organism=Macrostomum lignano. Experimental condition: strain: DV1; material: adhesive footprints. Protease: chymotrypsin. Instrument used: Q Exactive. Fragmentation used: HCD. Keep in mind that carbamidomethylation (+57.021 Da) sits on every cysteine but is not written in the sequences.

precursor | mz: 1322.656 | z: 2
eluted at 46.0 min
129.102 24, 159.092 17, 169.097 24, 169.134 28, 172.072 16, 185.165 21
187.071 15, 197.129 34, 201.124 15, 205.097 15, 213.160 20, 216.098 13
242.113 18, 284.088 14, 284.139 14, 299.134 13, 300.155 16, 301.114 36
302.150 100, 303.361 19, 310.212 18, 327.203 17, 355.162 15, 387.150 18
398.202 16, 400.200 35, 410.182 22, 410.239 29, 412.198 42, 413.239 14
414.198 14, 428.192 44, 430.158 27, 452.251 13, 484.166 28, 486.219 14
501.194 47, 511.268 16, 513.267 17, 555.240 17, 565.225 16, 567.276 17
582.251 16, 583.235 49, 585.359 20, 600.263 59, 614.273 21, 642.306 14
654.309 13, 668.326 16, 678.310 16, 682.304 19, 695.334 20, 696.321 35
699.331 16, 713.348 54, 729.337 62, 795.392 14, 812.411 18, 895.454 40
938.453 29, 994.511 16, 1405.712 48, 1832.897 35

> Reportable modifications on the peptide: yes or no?
No, none.

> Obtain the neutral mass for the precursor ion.
2643.297 Da, i.e. (m/z − 1.00728) × 2.

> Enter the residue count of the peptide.
24 residues in total.

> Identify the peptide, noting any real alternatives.
1. IVNGEEAVPGSWPWQVSLQDKTGF, probability 99%

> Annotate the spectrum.
452.251 → y4
567.276 → y5
695.334 → y6
895.454 → y8
994.511 → y9
1405.712 → y12
1832.897 → y16
213.160 → b2
327.203 → b3
513.267 → b5
642.306 → b6
713.348 → b7
812.411 → b8
205.097 → y2-H2O
678.310 → y6-NH3
696.321 → b7-NH3
795.392 → b8-NH3
185.165 → a2
242.113 → int PGS
300.155 → int EAV
301.114 → int NGE
387.150 → int GEEA
412.198 → int PWQ
428.192 → int PGSW
430.158 → int NGEE
511.268 → int PWQV
159.092 → Imm-W